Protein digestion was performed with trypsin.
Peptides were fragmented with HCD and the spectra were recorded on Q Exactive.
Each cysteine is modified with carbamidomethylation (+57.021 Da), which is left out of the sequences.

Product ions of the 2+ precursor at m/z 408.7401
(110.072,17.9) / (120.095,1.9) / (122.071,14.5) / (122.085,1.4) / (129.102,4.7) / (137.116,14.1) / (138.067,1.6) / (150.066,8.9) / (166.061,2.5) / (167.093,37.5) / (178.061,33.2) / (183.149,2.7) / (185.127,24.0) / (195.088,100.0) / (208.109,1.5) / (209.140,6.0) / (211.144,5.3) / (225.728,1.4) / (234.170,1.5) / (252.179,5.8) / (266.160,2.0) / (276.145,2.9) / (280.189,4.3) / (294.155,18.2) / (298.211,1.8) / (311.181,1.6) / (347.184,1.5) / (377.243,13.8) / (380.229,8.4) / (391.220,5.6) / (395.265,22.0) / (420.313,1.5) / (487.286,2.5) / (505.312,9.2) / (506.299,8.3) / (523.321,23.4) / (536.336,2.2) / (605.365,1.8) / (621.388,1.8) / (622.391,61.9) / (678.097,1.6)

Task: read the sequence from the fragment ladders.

Precursor (2+) at m/z 408.7401: neutral mass 815.466 Da.

The y ions, taken from the C-terminus, build up from water plus a proton (19.018):
y1 185.127: +166.109 = R(+10.01)
y2 298.211: +113.084 = L/I
y3 395.265: +97.054 = P
y4 523.321: +128.056 = Q
y5 622.391: +99.070 = V
Remaining mass between the last y ion and MH+: 194.08 = possibly G + H

Reading from the N-terminal end, the b series starts at a proton (1.007):
b2 195.088: +194.081 = possibly G + H
b3 294.155: +99.067 = V

Putting the steps together: [194.081 Da]VQPLR(+10.01). This is not a full sequence. Leu and Ile weigh the same, so both are written L.

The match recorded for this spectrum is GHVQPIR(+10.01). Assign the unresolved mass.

GH weighs 194.080, for the gap of 194.081.
Calculated mass 815.464 Da; observed 815.466 Da.

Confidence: 0.99
Fragment assignments: 110.072 [imm H]; 167.093 [a2]; 183.149 [internal PI-CO]; 185.127 [y1]; 195.088 [b2]; 211.144 [internal PI]; 266.160 [a3]; 276.145 [b3-H2O]; 294.155 [b3]; 298.211 [y2]; 380.229 [y6++]; 395.265 [y3]; 505.312 [y4-H2O]; 506.299 [y4-NH3]; 523.321 [y4]; 605.365 [y5-NH3]; 622.391 [y5]